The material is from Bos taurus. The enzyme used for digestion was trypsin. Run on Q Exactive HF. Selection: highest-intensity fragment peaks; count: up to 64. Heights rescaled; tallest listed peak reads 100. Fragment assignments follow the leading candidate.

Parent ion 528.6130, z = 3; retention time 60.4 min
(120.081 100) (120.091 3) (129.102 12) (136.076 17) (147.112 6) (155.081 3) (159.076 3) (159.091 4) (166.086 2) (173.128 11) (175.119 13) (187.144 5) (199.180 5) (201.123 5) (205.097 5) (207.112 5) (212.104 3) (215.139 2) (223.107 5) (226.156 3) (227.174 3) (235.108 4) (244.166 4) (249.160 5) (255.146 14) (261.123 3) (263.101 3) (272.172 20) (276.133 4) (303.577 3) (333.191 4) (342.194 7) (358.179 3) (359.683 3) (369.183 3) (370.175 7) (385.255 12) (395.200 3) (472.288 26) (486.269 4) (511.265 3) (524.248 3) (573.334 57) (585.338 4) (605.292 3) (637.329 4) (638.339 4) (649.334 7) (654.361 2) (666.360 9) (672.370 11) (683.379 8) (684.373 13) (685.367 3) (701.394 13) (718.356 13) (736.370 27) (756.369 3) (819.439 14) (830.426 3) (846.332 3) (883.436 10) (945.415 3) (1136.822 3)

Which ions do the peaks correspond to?
120.08 imm F
573.33 y5+
736.37 b6+
472.29 y4+
272.17 y2+
136.08 imm Y
819.44 b7-CH4SO+
255.15 y2-NH3+
684.37 y6-NH3+
701.39 y6+
718.36 b6-H2O+
175.12 y1+
385.26 y3+
173.13 internal SL-CO
672.37 b6-CH4SO+
883.44 b7+
683.38 y6-H2O+
649.33 b5+
342.19 y6-H2O++
207.11 internal SF-CO
201.12 internal SL
486.27 b4+
235.11 internal SF
276.13 internal FQ
585.34 b5-CH4SO+
358.18 internal PM(+15.99)L
359.68 b6-H2O++
226.16 b2+

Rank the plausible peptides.
KPM(+15.99)LYSFQTSLPR
Probability correct: 0.99